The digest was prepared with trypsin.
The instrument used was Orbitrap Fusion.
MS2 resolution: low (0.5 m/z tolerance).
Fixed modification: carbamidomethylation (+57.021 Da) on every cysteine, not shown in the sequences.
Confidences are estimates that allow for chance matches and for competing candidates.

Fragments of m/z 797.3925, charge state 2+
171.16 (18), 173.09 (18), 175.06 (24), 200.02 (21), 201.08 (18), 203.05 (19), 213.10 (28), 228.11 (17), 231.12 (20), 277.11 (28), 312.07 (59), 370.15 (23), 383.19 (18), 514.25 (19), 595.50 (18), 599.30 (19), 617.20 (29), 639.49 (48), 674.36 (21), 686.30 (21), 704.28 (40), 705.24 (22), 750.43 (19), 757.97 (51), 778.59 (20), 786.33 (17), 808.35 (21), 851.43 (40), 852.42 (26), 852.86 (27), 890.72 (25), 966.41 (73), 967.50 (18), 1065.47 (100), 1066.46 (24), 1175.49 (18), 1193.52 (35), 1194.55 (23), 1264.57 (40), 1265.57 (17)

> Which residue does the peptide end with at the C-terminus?
Arginine, symbol R.

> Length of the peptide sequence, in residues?
Residue count: 14.

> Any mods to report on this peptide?
No, nothing to report.

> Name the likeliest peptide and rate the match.
- ETVAQVDFSEAIER (secure)

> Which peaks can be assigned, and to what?
175.06 is y1+, 203.05 is a2+, 213.10 is b2-H2O+, 231.12 is b2+, 312.07 is b3-H2O+, 383.19 is b4-H2O+, 599.30 is y5-H2O+, 617.20 is y5+, 686.30 is y6-H2O+, 704.28 is y6+, 705.24 is y6+ isotope, 851.43 is y7+, 852.42 is y7+ isotope, 966.41 is y8+, 967.50 is y8+ isotope, 1065.47 is y9+, 1066.46 is y9+ isotope, 1175.49 is y10-H2O+, 1193.52 is y10+, 1194.55 is y10+ isotope, 1264.57 is y11+, 1265.57 is y11+ isotope

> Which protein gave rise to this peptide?
ATP-dependent zinc metalloprotease FtsH (ftsH, Q10YV0), residues 390 to 403.

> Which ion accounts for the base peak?
The ion at m/z 1065.47 is y9+, corresponding to the last 9 residues (VDFSEAIER), charge 1+.

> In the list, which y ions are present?
y1, y5, y6, y7, y8, y9, y10 and y11.

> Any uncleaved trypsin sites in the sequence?
The peptide contains none.